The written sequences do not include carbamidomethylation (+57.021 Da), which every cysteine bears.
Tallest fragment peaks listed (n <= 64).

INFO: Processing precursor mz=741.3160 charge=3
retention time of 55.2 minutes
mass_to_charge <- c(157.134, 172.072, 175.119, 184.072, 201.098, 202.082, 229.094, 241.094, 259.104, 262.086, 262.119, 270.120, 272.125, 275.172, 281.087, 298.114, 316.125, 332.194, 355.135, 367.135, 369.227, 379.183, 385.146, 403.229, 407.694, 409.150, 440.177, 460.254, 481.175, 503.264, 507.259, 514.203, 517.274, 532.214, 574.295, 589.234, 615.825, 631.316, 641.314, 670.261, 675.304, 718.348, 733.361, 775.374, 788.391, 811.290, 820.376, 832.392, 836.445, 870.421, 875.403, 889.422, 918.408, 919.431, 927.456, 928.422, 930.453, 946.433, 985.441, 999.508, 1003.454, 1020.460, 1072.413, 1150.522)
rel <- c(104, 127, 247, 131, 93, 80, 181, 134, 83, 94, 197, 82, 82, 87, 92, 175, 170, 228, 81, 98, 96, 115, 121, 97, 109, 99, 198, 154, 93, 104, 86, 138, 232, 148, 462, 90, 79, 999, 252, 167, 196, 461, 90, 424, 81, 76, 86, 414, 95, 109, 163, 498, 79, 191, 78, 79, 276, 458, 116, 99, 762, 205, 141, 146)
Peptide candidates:
- GGGGSSFGGM[+15.9949]FNFGGGGGSGGGGAGGAK: 0.99
Modifications: oxidation on M10
Chemical formula: C91H132N30O34S
Explained intensity: 65%
Bond coverage: 17 of 27
Stretches of unproven order: S6-N12, G26-K28
Ion assignments:
172.072 → b3
184.072 → internal-GGS-H2O
201.098 → a4
202.082 → internal-GGS
229.094 → b4
259.104 → internal-GGGS
262.086 → internal-GGM[+15.9949]
262.119 → internal-FN
275.172 → y3
298.114 → b5-H2O
316.125 → b5
332.194 → y4
379.183 → y11-H2O 2+
385.146 → b6-H2O
403.229 → y5
407.694 → y12-H2O 2+
460.254 → y6
517.274 → y7
532.214 → b7-H2O
574.295 → y8
589.234 → b8-H2O
631.316 → y9
718.348 → y10
775.374 → y11
832.392 → y12
889.422 → y13
928.422 → y14-H2O
946.433 → y14
985.441 → y15-H2O
1003.454 → y15
1072.413 → b12
1150.522 → y16

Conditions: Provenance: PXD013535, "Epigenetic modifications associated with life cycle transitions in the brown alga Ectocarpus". The biological source of the sample is Ectocarpus siliculosus. Sample details: strain: Ec32; material: histones from isolated nuclei; extract: acid-extracted histones, SDS-PAGE gel band, protease digest. Enzyme used for proteolysis: trypsin. Precursors were fragmented using HCD; instrument: Q Exactive HF-X.